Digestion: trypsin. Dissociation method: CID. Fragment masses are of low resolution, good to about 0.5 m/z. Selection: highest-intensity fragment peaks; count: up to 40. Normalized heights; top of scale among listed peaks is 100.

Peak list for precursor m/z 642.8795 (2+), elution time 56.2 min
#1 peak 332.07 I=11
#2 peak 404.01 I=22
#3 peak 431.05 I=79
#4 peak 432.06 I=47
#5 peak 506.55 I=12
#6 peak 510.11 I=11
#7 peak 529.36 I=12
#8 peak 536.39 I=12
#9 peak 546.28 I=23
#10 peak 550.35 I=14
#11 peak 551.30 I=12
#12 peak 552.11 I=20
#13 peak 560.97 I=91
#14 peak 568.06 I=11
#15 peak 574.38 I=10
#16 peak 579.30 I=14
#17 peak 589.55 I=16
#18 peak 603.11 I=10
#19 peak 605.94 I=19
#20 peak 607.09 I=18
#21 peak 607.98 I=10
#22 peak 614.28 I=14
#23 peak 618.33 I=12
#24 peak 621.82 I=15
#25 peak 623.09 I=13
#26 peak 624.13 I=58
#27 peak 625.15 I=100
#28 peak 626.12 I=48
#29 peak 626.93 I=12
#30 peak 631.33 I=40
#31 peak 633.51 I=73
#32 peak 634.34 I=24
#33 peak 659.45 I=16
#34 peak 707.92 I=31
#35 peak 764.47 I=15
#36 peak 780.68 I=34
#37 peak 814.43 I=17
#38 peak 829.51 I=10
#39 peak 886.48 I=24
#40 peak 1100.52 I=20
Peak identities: y3 (332.07); y5 (546.28); y6 (659.45); y8 (886.48); y10 (1100.52); precursor-H2O++ (633.51)
What it could be:
1. IADVNLITIGQK - 90%
Formula: C57H101N15O18; Mass error: -0.4 ppm; Intensity explained: 16%; Observed mass: 1283.744 Da